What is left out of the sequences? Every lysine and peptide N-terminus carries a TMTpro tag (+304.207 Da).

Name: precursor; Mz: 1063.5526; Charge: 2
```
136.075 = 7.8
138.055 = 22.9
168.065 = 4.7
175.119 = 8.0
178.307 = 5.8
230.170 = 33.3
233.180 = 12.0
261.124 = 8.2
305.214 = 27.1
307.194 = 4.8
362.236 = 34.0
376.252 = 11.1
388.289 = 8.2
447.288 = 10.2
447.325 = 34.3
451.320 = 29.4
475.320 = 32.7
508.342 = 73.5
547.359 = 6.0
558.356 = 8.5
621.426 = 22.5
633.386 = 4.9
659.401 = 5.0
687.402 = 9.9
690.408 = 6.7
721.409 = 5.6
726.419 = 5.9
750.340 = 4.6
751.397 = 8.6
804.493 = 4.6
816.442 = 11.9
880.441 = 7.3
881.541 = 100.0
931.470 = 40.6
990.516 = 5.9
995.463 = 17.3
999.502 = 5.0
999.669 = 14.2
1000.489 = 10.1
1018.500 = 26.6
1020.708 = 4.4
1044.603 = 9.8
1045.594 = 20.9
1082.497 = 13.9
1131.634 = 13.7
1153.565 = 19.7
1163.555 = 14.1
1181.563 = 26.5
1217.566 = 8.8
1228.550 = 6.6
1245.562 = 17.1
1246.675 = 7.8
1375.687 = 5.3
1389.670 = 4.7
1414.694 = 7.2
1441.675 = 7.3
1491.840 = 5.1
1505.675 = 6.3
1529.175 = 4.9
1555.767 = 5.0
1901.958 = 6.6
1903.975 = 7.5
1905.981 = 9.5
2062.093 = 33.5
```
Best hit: GIM(ox)EEDSYPYIGK 0.99
PTMs: oxidation on M3
Chemical formula: C83[13C]14H150N16[15N]4O30S
Calculated monoisotopic mass: 2125.0899 Da
Mass error: +0.4 ppm
Matched intensity: 62%
Bond coverage: 10 of 12
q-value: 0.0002
Source protein: Pro-cathepsin H (Ctsh, P49935)
Measured neutral mass: 2125.091 Da
Order taken from the database: M3-E4, P9-Y10
Peak labels: y5 = 881.541 | y2 = 508.342 | b6-64 = 931.470 | a2 = 447.325 | b1 = 362.236 | b2 = 475.320 | y1 = 451.320 | whole tag = 305.214 | b7-64 = 1018.500 | b8-64 = 1181.563 | y3 = 621.426 | b6 = 995.463 | b8 = 1245.562 | b7 = 1082.497 | y7 = 1131.634 | b5-64 = 816.442 | b4-64 = 687.402 | y6 = 1044.603 | a8 = 1217.566 | b4 = 751.397 | b3-64 = 558.356 | internal YP = 261.124 | Y immonium = 136.075 | b5 = 880.441 | b10-64 = 1441.675 | b10 = 1505.675

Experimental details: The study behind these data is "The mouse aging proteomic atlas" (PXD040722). The specimen is from Mus musculus. The sample: strain: C57BL/6J; genotype: wild type; mixed in run: ages 6, 15, 24 and 30 months. The digest was prepared with trypsin. Tandem mass spectra were obtained on Orbitrap Fusion Lumos.